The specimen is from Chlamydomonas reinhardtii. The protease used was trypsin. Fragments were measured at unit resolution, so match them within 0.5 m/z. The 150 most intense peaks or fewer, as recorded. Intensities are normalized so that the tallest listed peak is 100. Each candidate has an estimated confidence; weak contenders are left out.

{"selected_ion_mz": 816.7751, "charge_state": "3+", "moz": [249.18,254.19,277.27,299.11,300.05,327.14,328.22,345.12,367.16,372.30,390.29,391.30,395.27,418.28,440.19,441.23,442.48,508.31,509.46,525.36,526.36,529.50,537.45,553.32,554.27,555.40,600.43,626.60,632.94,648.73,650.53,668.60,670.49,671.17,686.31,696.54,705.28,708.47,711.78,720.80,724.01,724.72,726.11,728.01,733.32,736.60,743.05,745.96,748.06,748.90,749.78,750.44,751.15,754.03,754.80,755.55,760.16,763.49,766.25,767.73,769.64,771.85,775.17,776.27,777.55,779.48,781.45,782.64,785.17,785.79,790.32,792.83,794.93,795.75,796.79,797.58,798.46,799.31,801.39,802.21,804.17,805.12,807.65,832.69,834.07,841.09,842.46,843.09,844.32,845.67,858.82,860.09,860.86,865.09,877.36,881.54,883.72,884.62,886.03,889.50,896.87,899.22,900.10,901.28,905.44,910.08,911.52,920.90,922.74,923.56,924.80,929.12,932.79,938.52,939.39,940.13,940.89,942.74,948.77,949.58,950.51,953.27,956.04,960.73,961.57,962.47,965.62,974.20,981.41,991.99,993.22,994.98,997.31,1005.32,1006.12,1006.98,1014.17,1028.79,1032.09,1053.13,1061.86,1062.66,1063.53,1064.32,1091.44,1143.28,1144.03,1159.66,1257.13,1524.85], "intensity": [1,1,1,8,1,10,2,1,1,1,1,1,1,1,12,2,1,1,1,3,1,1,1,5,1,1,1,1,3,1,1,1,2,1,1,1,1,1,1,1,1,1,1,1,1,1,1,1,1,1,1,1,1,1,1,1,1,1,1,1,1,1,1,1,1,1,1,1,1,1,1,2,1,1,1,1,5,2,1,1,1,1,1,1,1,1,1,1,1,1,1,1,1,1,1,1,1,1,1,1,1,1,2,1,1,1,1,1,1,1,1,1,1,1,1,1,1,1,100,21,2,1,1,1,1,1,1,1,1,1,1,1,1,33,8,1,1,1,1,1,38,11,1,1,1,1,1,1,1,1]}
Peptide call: YYILPDSLNLDTLLVDIDKPK (probable, 90%)
Elemental formula: C114H182N24O35 | Monoisotopic mass: 2447.3199 Da | Error: -6.7 ppm | Bonds covered: 4 of 20 | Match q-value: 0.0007 | Protein match: Small nuclear ribonucleoprotein Sm D1 (CHLRE_16g665400v5, A0A2K3CTT9) | Protein's organism: Chlamydomonas reinhardtii | Precursor neutral mass: 2447.303 Da | Order taken from the database: D6-K21
Peaks accounted for:
299.11	a2+
327.14	b2+
440.19	b3+
441.23	b3+ 13C
525.36	a4+
553.32	b4+
554.27	b4+ 13C
632.94	y17+++
900.10	y16++
948.77	y17++
1005.32	y18++
1061.86	y19++